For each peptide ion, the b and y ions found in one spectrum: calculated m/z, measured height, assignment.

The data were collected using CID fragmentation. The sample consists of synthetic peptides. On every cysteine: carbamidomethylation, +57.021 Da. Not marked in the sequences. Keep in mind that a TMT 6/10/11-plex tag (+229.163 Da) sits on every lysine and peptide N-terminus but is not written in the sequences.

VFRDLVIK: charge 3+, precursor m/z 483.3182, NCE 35
188.642 20 y1 2+
245.184 20 y2 2+
316.708 170 b3 2+
329.239 90 b1
351.260 10 y4 2+
374.221 999 b4 2+
376.276 649 y1
408.773 10 y5 2+
430.763 180 b5 2+
476.307 80 b2
489.360 719 y2
536.839 120 b7 2+
560.358 150 y7 2+
588.428 280 y3
632.408 10 b3
701.512 380 y4
747.435 50 b4
816.539 100 y5
860.519 20 b5
959.588 50 b6
1072.672 30 b7

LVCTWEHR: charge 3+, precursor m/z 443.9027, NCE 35
156.593 91 y2 2+
175.119 159 y1
312.178 999 y2
314.154 227 y4 2+
343.254 545 b1
364.677 182 y5 2+
578.295 204 b7 2+
602.353 386 b3
627.300 681 y4
703.401 681 b4
728.347 295 y5
889.480 91 b5
1018.523 68 b6

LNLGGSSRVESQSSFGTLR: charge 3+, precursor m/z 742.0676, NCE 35
288.203 83 y2
343.254 166 b1
389.251 33 y3
446.272 100 y4
448.235 17 y8 2+
457.297 300 b2
491.751 33 y9 2+
507.798 350 b8 2+
556.273 83 y10 2+
557.333 67 b9 2+
570.381 233 b3
593.341 183 y5
605.807 50 y11 2+
621.854 383 b10 2+
627.403 183 b4
665.370 150 b11 2+
680.373 283 y6
684.424 183 b5
727.373 882 y13 2+
729.399 216 b12 2+
767.405 333 y7
770.889 67 y14 2+
771.456 200 b6
772.915 150 b13 2+
799.400 117 y15 2+
816.431 300 b14 2+
827.911 433 y16 2+
858.488 117 b7
884.453 450 y17 2+
889.965 183 b15 2+
895.463 216 y8
918.476 400 b16 2+
941.474 999 y18 2+
969.000 566 b17 2+
982.495 549 y9
1014.589 50 b8
1025.542 599 b18 2+
1111.538 216 y10
1113.658 33 b9
1210.606 166 y11
1329.732 33 b11

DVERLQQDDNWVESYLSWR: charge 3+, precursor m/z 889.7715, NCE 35
345.197 75 b1
361.198 11 y2
365.208 32 b4 2+
444.266 32 b2
448.230 32 y3
485.780 21 b6 2+
549.809 43 b7 2+
561.314 32 y4
573.308 64 b3
607.322 537 b8 2+
664.836 999 b9 2+
721.857 215 b10 2+
724.378 32 y5
729.409 32 b4
785.352 21 y12 2+
811.410 193 y6
814.897 129 b11 2+
842.493 21 b5
864.431 140 b12 2+
928.952 97 b13 2+
940.452 183 y7
969.953 11 y15 2+
970.552 21 b6
972.468 86 b14 2+
1039.521 172 y8
1048.003 75 y16 2+
1054.000 54 b15 2+
1098.610 21 b7
1110.542 75 b16 2+
1112.525 11 y17 2+
1154.058 43 b17 2+
1162.059 150 y18 2+
1213.637 21 b8
1225.600 64 y9
1247.098 54 b18 2+
1328.664 21 b9
1339.643 279 y10
1442.707 21 b10
1454.670 129 y11
1569.697 21 y12

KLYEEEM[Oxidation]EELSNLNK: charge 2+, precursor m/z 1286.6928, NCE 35
376.276 222 y1
490.319 259 y2
523.806 37 y7 2+
587.428 518 b1
588.327 74 y8 2+
603.403 407 y3
661.845 74 y9 2+
699.373 37 b7 2+
700.512 518 b2
717.446 444 y4
804.478 962 y5
855.409 74 y12 2+
863.576 407 b3
917.562 666 y6
936.940 222 y13 2+
985.495 185 b12 2+
992.618 999 b4
993.482 259 y14 2+
1042.037 222 b13 2+
1046.604 555 y7
1099.059 370 b14 2+
1121.661 814 b5
1175.647 333 y8
1250.703 814 b6
1322.682 481 y9
1397.739 74 b7
1451.725 444 y10
1526.781 407 b8
1580.768 592 y11
1655.824 444 b9
1709.810 222 y12
1768.908 629 b10
1872.873 370 y13
1969.983 222 b12
1985.958 407 y14

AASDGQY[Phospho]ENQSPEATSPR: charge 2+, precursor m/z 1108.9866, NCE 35
359.204 30 y3
372.244 80 b2
459.276 50 b3
460.251 30 y4
531.289 100 y5
574.303 999 b4
631.325 10 b5
660.331 10 y6
757.384 230 y7
759.383 30 b6
844.416 130 y8
972.474 40 y9
1002.413 50 b7
1086.517 150 y10
1131.456 50 b8
1215.560 30 y11
1245.499 40 b9
1373.557 60 b10
1458.590 20 y12
1460.589 40 b11
1643.670 689 y14
1686.685 50 b13
1757.722 20 b14
1758.697 70 y15
1845.729 20 y16
1916.766 30 y17

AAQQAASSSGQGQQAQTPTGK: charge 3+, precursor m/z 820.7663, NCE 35
301.207 17 b1
316.202 34 y4 2+
366.726 34 y5 2+
372.244 17 b2
376.276 68 y1
433.297 119 y2
500.303 34 b3
530.303 34 y8 2+
534.345 34 y3
594.333 34 y9 2+
622.843 68 y10 2+
628.362 68 b4
631.398 999 y4
686.873 102 y11 2+
699.399 119 b5
715.383 85 y12 2+
732.445 508 y5
758.899 85 y13 2+
770.436 203 b6
802.416 525 y14 2+
845.932 68 y15 2+
857.468 119 b7
860.504 136 y6
881.450 34 y16 2+
931.541 169 y7
944.500 85 b8
1031.532 68 b9
1059.600 51 y8
1088.553 34 b10
1216.612 68 b11
1273.633 34 b12
1401.692 68 b13
1529.751 34 b14
1600.788 34 b15
1728.846 17 b16
1829.894 17 b17

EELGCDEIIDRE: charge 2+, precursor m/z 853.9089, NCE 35
304.162 270 y2
359.213 160 b1
387.703 10 y6 2+
419.188 50 y3
488.255 30 b2
525.232 10 y8 2+
532.273 20 y4
601.339 40 b3
610.285 30 y10 2+
658.361 40 b4
674.806 40 y11 2+
774.399 979 y6
780.382 529 b11 2+
818.392 160 b5
889.426 70 y7
933.419 999 b6
1049.457 90 y8
1062.461 390 b7
1106.478 260 y9
1175.545 260 b8
1219.562 250 y10
1288.629 150 b9
1348.605 130 y11
1403.656 549 b10

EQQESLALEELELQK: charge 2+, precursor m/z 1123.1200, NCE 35
359.213 110 b1
376.276 400 y1
487.271 230 b2
504.334 420 y2
615.330 230 b3
615.861 40 y8 2+
617.418 420 y3
744.373 649 b4
746.461 310 y4
831.405 490 b5
859.545 340 y5
879.988 80 y13 2+
944.017 90 y14 2+
944.489 609 b6
988.588 649 y6
1015.526 999 b7
1128.610 270 b8
1230.714 470 y8
1257.652 519 b9
1301.751 480 y9
1386.695 280 b10
1414.835 150 y10
1499.779 200 b11
1501.867 350 y11
1628.822 410 b12
1630.910 150 y12
1741.906 210 b13
1758.969 30 y13
1869.964 130 b14
1887.027 90 y14

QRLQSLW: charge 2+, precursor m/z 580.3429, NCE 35
205.097 114 y1
318.181 51 y2
358.229 101 b1
378.240 177 b4 2+
421.756 607 b5 2+
478.298 999 b6 2+
514.330 266 b2
533.272 25 y4
627.414 51 b3
755.473 101 b4
802.457 89 y6
842.505 76 b5
955.589 228 b6